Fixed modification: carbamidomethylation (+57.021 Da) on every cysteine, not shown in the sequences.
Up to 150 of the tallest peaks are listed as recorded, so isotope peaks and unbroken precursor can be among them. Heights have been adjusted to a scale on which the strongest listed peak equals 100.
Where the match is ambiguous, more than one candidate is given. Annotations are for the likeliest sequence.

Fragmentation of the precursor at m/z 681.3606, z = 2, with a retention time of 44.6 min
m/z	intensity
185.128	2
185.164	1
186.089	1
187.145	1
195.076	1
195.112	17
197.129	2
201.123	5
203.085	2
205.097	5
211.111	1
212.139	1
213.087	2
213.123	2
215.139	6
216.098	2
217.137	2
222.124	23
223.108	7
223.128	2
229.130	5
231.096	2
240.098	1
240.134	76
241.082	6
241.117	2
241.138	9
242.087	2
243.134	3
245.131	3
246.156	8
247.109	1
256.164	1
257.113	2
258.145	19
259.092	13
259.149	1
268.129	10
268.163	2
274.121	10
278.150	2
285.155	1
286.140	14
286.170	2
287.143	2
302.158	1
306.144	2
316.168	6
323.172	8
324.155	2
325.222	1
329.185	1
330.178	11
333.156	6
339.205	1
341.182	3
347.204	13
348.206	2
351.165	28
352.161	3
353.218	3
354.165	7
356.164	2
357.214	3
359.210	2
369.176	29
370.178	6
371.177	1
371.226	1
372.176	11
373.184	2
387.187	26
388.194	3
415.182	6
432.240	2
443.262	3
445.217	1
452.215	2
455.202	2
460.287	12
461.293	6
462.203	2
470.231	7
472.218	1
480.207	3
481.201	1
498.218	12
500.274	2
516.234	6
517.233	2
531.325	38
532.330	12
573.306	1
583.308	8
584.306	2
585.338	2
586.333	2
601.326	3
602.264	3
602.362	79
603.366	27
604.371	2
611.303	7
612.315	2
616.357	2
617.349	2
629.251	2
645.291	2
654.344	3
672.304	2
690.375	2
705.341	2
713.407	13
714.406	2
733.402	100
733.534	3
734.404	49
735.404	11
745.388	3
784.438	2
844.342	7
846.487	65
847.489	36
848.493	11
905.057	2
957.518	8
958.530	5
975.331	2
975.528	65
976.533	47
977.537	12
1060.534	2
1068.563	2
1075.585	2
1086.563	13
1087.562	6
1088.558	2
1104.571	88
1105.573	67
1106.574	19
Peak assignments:
246.156	y2 +AR
347.204	y3 +T
460.287	y4 +L
531.325	y5 +A
602.362	y6 +A
733.402	y7 +M
846.487	y8 +L
975.528	y9 +E
1104.571	y10 +E
258.145	b2 +EK
387.187	b3 +E
516.234	b4 +E
229.130	y2-17
330.178	y3-17
443.262	y4-17
585.338	y6-17
957.518	y9-18
1086.563	y10-18
240.134	b2-18
241.117	b2-17
369.176	b3-18
498.218	b4-18
611.303	b5-18
185.128	internal AL
187.145	internal LT-28
197.129	internal LT-18
203.085	internal MA
215.139	internal LT
217.137	internal LM-28
231.096	internal EE-28
241.082	internal EE-18
243.134	internal EL
245.131	internal LM
256.164	internal AAL
259.092	internal EE
274.121	internal MAA
316.168	internal LMA
354.165	internal EEL-18
357.214	internal AALT
372.176	internal EEL
500.274	internal KEEL
241.138	b2-18 iso1
242.087	internal EE-18 iso1
259.149	b2 iso1
348.206	y3 iso1
370.178	b3-18 iso1
388.194	b3 iso1
461.293	y4 iso1
517.233	b4 iso1
532.330	y5 iso1
603.366	y6 iso1
604.371	y6 iso2
734.404	y7 iso1
735.404	y7 iso2
847.489	y8 iso1
848.493	y8 iso2
976.533	y9 iso1
977.537	y9 iso2
1087.562	y10-18 iso1
1088.558	y10-18 iso2
1105.573	y10 iso1
1106.574	y10 iso2
Candidate: EKEELMAALTAR (prob. 99%)
Modified residues: none | Mass error: +3.4 ppm | Bond coverage: 9 of 11 | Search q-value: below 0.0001 | Organism: Leishmania mexicana

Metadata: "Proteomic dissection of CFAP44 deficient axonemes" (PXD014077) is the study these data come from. The sample is from Leishmania mexicana MHOM/GT/2001/U1103. Sample conditions: strain: MHOM/GT/2001/U1103 Cas9 T7; material: flagellar skeletons (axonemes) of promastigotes; genotype: parental (Cas9 T7); extract: detergent- and salt-insoluble flagellar skeleton fraction. The sample was digested using trypsin. Spectra were recorded on Q Exactive using HCD fragmentation.